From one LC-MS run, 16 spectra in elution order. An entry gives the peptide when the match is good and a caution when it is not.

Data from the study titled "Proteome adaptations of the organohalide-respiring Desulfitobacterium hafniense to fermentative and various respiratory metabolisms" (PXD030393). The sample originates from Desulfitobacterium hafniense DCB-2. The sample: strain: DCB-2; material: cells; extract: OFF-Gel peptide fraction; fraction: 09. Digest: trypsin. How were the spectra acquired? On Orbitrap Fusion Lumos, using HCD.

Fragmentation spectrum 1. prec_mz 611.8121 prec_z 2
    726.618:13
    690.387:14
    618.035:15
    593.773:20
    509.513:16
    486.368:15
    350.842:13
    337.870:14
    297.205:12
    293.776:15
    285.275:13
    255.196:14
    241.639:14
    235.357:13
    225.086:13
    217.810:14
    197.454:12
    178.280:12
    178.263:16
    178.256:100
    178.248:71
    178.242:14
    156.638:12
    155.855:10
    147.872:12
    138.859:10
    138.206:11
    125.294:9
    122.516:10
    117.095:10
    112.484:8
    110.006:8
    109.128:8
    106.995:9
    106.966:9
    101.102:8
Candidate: no reliable match

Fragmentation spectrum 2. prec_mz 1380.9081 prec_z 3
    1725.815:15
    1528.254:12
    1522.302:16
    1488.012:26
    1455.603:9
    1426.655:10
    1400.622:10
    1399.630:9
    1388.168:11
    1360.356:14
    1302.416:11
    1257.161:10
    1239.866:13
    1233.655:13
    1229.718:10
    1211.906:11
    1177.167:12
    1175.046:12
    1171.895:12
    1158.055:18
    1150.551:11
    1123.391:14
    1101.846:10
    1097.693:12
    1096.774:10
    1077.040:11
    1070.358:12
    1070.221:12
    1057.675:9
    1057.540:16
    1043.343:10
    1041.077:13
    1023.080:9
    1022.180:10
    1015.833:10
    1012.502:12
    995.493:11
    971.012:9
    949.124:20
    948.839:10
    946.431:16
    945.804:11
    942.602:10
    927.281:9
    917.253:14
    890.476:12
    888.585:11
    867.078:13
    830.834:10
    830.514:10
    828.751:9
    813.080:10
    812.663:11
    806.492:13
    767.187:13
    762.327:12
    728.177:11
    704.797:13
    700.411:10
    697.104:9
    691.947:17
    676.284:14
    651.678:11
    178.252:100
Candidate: unidentified

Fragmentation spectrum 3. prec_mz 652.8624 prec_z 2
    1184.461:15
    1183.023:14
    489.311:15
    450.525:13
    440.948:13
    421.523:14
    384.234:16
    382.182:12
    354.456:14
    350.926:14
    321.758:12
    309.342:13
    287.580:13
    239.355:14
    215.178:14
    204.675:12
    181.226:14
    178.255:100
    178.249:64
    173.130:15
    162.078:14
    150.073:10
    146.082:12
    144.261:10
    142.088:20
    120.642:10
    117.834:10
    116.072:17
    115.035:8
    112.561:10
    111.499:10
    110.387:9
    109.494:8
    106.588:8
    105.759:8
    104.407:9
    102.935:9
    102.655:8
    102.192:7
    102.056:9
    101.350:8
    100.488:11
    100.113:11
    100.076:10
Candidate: no peptide assigned

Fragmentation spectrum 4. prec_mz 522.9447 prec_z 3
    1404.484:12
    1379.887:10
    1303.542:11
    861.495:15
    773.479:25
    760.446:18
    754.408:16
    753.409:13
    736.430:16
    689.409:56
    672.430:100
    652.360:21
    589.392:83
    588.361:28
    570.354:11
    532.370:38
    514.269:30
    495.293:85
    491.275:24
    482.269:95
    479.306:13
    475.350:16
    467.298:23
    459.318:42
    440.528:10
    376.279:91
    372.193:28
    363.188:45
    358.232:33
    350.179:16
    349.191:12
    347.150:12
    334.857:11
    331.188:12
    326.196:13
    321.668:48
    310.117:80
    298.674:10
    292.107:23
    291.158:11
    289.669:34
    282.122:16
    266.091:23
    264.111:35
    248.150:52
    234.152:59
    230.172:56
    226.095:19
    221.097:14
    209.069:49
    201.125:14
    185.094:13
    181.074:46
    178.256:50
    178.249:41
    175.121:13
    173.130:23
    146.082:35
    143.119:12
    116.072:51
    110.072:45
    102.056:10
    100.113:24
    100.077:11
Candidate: (+229.16)-AGHM(+15.99)TATEM(+15.99)K(+229.16)
Probability correct: 0.85
Explained intensity: 36%
Assignments:
mz,ion
376.279,y1
495.293,b3
689.409,y4-CH4SO
230.172,cleaved tag
248.150,b3++
321.668,b4++
110.072,imm. H
363.188,b5-H2O++
459.318,y2-CH4SO
358.232,b2
588.361,y3-CH4SO
372.193,b5++
467.298,a3
652.360,y3
760.446,y5-CH4SO
861.495,y6-CH4SO
753.409,y4
102.056,imm. E

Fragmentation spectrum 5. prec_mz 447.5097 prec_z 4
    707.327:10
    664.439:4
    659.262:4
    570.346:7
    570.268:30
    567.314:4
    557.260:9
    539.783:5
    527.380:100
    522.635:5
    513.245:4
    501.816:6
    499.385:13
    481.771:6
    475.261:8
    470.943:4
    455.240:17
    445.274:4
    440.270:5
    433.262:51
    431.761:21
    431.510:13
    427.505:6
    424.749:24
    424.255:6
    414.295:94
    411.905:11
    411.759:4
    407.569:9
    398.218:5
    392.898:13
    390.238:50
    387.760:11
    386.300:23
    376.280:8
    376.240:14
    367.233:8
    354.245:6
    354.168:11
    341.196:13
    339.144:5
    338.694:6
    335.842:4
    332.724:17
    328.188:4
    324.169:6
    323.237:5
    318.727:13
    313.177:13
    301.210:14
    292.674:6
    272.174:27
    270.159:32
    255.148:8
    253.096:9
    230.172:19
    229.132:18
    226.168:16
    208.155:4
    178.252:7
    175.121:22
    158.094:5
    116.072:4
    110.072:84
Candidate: (+229.16)-M(+15.99)RDHLDELK(+229.16)R
Probability correct: 0.80
Assignments:
mz,ion
110.072,imm. H
175.121,y1
431.761,precursor-CH4SO++++ 13C
230.172,cleaved tag
431.510,precursor-CH4SO++++
387.760,y4++
570.346,y7++
501.816,y6++
323.237,y3++
158.094,y1-NH3
445.274,y5++
470.943,y9+++

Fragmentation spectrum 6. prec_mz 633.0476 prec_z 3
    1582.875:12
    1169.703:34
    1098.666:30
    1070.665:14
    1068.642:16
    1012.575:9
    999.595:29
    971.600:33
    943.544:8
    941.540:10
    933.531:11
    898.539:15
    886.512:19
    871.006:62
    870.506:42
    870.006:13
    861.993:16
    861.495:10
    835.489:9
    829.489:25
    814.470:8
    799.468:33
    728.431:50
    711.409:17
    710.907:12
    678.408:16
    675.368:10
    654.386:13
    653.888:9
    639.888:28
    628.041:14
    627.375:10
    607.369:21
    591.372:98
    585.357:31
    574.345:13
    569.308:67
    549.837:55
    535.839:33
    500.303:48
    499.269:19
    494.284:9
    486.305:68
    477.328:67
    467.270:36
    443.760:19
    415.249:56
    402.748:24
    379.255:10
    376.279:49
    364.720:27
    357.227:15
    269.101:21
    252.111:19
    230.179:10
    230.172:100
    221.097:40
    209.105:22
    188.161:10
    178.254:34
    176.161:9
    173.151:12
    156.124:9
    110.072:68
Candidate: unassigned

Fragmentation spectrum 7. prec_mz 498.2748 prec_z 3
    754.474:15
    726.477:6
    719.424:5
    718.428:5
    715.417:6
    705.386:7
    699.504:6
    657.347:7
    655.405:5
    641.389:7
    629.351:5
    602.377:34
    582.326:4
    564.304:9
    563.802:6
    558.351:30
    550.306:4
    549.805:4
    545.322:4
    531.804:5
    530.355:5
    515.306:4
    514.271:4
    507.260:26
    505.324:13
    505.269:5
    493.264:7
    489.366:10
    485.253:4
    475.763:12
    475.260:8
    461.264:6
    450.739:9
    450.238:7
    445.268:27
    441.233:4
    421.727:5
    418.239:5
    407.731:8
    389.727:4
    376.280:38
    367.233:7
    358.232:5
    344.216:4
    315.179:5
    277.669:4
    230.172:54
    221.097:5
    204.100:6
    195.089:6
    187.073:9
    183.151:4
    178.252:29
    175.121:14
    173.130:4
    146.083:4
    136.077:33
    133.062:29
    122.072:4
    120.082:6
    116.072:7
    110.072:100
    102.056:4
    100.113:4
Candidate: unassigned

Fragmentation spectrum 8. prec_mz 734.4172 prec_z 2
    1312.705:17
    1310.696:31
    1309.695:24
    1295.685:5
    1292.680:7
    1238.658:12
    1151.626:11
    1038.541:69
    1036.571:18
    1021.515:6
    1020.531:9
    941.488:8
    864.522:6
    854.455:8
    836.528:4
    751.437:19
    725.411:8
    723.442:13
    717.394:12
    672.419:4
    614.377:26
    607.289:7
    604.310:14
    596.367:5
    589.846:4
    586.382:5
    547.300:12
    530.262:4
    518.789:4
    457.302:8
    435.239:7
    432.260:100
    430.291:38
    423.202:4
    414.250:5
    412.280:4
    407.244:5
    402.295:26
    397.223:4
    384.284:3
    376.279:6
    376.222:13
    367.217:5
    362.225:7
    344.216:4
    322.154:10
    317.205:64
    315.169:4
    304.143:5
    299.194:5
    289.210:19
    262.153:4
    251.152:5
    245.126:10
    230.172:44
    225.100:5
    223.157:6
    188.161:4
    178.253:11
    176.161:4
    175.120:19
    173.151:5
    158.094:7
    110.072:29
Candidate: (+229.16)-SLPSHIGDGLSR
Probability correct: 0.99
Explained intensity: 78%
Assignments:
mz,ion
432.260,y4
1038.541,y10
317.205,b1
230.172,cleaved tag
430.291,b2
110.072,imm. H
614.377,b4
402.295,a2
175.120,y1
751.437,b5
289.210,a1
1036.571,b8
604.310,y6
723.442,a5
547.300,b9++
717.394,y7
1151.626,y11
245.126,y2-NH3
322.154,int(PSH)
1020.531,y10-H2O
941.488,y9
725.411,precursor-H2O++
854.455,y8
158.094,y1-NH3
607.289,int(PSHIGD)
435.239,int(LPSH)
1021.515,y10-NH3
864.522,b6
223.157,int(HI-CO)
586.382,a4
304.143,int(PSH-H2O)
596.367,b4-H2O
225.100,int(SH)
251.152,int(HI)
414.250,y4-H2O
412.280,b2-H2O
262.153,y2
423.202,int(HIGD)
518.789,b8++
530.262,y5-NH3
836.528,a6

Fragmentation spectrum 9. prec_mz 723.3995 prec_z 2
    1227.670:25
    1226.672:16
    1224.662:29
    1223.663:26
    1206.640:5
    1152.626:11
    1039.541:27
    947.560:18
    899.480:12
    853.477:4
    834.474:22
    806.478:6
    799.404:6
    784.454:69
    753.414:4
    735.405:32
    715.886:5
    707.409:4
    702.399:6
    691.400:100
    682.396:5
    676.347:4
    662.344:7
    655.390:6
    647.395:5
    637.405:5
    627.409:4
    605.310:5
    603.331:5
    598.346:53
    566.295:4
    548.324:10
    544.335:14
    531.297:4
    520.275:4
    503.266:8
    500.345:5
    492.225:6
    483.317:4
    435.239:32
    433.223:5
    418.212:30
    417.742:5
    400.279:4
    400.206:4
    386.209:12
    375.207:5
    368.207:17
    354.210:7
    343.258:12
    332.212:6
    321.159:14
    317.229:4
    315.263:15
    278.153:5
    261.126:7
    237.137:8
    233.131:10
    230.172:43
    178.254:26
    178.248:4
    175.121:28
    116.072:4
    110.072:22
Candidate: (+229.16)-LGM(+15.99)DHVIPYR
Probability correct: 0.99
Explained intensity: 63%
Assignments:
mz,ion
691.400,precursor-CH4SO++
784.454,y6
598.346,b4-CH4SO
230.172,cleaved tag
435.239,y3
735.405,b5-CH4SO
418.212,y3-NH3
175.121,y1
1039.541,y9-CH4SO
834.474,b6-CH4SO
110.072,imm. H
947.560,b7-CH4SO
315.263,a1
321.159,y2-NH3
899.480,y7
343.258,b1
548.324,y4
662.344,b4
799.404,b5
647.395,y5
400.206,b5++
400.279,b2
483.317,b3-CH4SO
531.297,y4-NH3

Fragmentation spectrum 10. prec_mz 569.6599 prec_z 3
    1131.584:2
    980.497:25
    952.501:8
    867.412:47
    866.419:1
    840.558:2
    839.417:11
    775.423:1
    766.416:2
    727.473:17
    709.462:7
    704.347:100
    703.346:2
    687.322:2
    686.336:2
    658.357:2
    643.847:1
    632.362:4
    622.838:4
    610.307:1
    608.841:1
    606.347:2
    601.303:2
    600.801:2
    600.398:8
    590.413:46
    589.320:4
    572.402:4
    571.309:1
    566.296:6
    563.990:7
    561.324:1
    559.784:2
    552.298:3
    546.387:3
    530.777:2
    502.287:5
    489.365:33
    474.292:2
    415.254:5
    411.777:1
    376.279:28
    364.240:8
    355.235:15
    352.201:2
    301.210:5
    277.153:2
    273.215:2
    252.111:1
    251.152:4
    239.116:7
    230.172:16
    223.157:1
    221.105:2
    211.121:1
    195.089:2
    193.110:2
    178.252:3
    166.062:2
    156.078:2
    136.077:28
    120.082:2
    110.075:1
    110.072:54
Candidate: (+229.16)-ANSSDYLHTLK(+229.16)
Probability correct: 0.99
Explained intensity: 88%
Assignments:
mz,ion
704.347,b5
110.072,imm. H
867.412,b6
590.413,y3
489.365,y2
376.279,y1
136.077,imm. Y
980.497,b7
727.473,y4
230.172,cleaved tag
355.235,y4-H2O++
839.417,a6
952.501,a7
364.240,y4++
239.116,int(HT)
709.462,y4-H2O
415.254,b2
301.210,b1
502.287,b3
251.152,int(LH)
589.320,b4
572.402,y3-H2O
474.292,a3
273.215,a1
686.336,b5-H2O
601.303,b9-H2O++ 13C
687.322,b5-NH3
352.201,int(LHT)
221.105,int(HT-H2O)
840.558,y5
600.801,b9-H2O++
411.777,y5-H2O++
571.309,b4-H2O
223.157,int(LH-CO)
211.121,int(HT-CO)
561.324,a4

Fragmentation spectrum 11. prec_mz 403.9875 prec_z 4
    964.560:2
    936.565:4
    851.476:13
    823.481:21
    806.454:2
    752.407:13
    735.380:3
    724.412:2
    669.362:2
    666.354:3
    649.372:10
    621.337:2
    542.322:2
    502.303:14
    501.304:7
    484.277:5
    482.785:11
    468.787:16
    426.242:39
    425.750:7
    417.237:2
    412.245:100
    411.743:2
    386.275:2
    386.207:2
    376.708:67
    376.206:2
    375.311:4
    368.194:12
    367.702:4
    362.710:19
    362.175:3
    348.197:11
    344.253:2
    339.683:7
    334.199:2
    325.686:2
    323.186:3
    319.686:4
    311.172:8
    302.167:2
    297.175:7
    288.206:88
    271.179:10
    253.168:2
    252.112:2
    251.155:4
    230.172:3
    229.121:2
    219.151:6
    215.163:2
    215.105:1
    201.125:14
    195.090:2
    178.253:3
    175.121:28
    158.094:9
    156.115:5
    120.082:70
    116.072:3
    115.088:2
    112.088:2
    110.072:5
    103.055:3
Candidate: (+229.16)-RDHGGVIFVDLR
Probability correct: 0.99
Explained intensity: 72%
Assignments:
mz,ion
288.206,y2
120.082,imm. F
376.708,b5++
426.242,b6++
175.121,y1
823.481,a6
502.303,y4
201.125,int(DL-CO)
752.407,b5
851.476,b6
368.194,b5-NH3++
482.785,b7++
348.197,b4++
649.372,y5
271.179,y2-NH3
158.094,y1-NH3
311.172,b3-NH3++
501.304,b2
339.683,b4-NH3++
484.277,b2-NH3
110.072,imm. H
319.686,b3++
936.565,a7
251.155,b2++
367.702,b5-H2O++
735.380,b5-NH3
362.175,int(FVD)
230.172,cleaved tag
229.121,int(DL)
386.207,y3-NH3
386.275,b1
724.412,a5
417.237,b6-H2O++
252.112,int(HGG)
964.560,b7
621.337,b3-NH3
195.090,int(HG)
112.088,imm. R-NH3
215.105,int(VD)

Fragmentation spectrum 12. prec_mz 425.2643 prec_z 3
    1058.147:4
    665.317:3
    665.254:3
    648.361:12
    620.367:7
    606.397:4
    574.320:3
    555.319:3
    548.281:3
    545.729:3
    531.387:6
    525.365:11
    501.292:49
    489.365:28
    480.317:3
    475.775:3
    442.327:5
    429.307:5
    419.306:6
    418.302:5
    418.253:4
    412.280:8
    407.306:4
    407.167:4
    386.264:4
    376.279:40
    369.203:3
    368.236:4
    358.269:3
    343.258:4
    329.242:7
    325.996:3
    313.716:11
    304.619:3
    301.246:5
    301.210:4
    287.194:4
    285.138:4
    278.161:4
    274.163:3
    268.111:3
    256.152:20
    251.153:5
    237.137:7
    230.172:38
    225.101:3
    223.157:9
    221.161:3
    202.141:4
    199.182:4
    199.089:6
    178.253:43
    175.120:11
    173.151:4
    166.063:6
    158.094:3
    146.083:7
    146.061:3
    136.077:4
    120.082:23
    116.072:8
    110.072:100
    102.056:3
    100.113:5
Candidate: (+229.16)-GVDFHIK(+229.16)
Probability correct: 0.85
Explained intensity: 55%
Assignments:
mz,ion
110.072,imm. H
501.292,b3
376.279,y1
230.172,cleaved tag
489.365,y2
120.082,imm. F
648.361,b4
313.716,y3++
223.157,int(HI-CO)
620.367,a4
251.153,int(HI)
386.264,b2
285.138,int(FH)
287.194,b1
358.269,a2

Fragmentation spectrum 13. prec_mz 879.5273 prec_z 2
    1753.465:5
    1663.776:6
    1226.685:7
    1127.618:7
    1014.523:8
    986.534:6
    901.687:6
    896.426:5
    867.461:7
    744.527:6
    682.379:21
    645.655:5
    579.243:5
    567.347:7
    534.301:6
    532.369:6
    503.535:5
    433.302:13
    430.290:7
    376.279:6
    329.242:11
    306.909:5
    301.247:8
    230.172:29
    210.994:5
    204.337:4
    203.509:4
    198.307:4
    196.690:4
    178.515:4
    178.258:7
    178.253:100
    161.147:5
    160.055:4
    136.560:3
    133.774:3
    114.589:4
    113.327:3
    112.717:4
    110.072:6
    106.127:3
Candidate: (+229.16)-VTHDQGFIVVGK(+229.16)
Probability correct: 0.99
Explained intensity: 42%
Assignments:
mz,ion
230.172,cleaved tag
682.379,b4
433.302,y2
329.242,b1
1014.523,b7
301.247,a1
430.290,b2
1226.685,b9
1127.618,b8
567.347,b3
867.461,b6
110.072,imm. H
376.279,y1
532.369,y3
744.527,y5
986.534,a7

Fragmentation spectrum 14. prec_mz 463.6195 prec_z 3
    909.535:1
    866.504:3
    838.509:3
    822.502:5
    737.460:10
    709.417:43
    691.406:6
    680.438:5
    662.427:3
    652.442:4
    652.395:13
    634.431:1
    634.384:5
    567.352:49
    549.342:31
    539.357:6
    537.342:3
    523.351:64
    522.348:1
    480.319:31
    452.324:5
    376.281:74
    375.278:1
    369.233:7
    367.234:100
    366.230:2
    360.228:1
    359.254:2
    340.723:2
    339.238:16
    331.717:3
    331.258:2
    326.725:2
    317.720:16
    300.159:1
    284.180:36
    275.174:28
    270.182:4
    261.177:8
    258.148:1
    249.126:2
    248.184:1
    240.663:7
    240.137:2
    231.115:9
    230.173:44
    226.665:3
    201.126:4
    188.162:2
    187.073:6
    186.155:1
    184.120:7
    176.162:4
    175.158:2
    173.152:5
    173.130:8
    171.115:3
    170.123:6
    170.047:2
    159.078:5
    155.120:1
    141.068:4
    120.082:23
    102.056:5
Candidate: no reliable match

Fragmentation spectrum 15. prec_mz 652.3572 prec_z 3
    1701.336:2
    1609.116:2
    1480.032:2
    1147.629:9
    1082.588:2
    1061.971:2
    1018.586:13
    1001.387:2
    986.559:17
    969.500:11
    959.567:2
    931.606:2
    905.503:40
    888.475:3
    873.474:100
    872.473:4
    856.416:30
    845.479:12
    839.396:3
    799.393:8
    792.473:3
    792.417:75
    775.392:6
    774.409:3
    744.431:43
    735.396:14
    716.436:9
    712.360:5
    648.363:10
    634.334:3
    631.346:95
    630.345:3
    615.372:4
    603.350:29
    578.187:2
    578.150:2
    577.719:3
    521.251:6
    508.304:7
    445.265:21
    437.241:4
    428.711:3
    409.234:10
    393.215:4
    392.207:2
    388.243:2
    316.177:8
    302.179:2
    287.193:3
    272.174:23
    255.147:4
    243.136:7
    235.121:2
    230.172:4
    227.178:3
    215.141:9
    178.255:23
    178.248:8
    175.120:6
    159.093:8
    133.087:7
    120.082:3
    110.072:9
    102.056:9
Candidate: (+229.16)-GTGWIEILGSGM(+15.99)VHPR
Probability correct: 0.99
Explained intensity: 85%
Assignments:
mz,ion
873.474,b6
631.346,b4
792.417,y8-CH4SO
744.431,b5
905.503,y9-CH4SO
856.416,y8
603.350,a4
272.174,y2
445.265,b3
986.559,b7
735.396,y7-CH4SO
1018.586,y10-CH4SO
845.479,a6
969.500,y9
409.234,y3
648.363,y6-CH4SO
215.141,int(IE-CO)
102.056,imm. E
716.436,a5
1147.629,y11-CH4SO
110.072,imm. H
159.093,imm. W
799.393,y7
508.304,y4
243.136,int(IE)
175.120,y1
712.360,y6
230.172,cleaved tag
255.147,y2-NH3
227.178,int(IL)
839.396,y8-NH3
428.711,y8++
287.193,b1
392.207,y3-NH3
1082.588,y10
235.121,int(HP)
388.243,b2

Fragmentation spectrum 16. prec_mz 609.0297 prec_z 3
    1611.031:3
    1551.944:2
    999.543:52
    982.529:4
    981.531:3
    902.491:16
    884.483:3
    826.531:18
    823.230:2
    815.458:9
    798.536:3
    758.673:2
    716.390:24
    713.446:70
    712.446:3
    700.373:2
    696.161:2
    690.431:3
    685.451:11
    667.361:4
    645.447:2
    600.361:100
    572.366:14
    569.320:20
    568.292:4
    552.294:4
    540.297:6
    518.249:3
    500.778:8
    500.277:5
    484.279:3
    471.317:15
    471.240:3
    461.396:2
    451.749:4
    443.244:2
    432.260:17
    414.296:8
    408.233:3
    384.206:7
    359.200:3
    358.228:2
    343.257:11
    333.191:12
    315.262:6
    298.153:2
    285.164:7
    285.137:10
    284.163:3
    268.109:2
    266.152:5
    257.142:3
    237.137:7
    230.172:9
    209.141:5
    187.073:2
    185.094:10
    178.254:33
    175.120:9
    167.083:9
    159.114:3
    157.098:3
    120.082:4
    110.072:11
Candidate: (+229.16)-IAGELLPSVFHVSAR
Probability correct: 0.99
Explained intensity: 86%
Assignments:
mz,ion
600.361,b4
713.446,b5
999.543,y9
716.390,y6
569.320,y5
826.531,b6
432.260,y4
902.491,y8
471.317,b3
572.366,a4
333.191,y3
685.451,a5
110.072,imm. H
343.257,b1
285.137,int(FH)
185.094,int(PS)
230.172,cleaved tag
175.120,y1
167.083,int(PS-H2O)
815.458,y7
414.296,b2
285.164,y5++
384.206,int(VFH)
237.137,int(HV)
315.262,a1
266.152,int(PSV-H2O)
209.141,int(HV-CO)
500.277,y9++
552.294,y5-NH3
568.292,int(PSVFH)
120.082,imm. F
451.749,y8++
982.529,y9-H2O 13C
667.361,int(PSVFHV)
981.531,y9-H2O
157.098,int(PS-CO)
798.536,a6
884.483,y8-H2O
284.163,int(PSV)
471.240,int(SVFH)
257.142,int(FH-CO)
408.233,y7++
187.073,int(GE)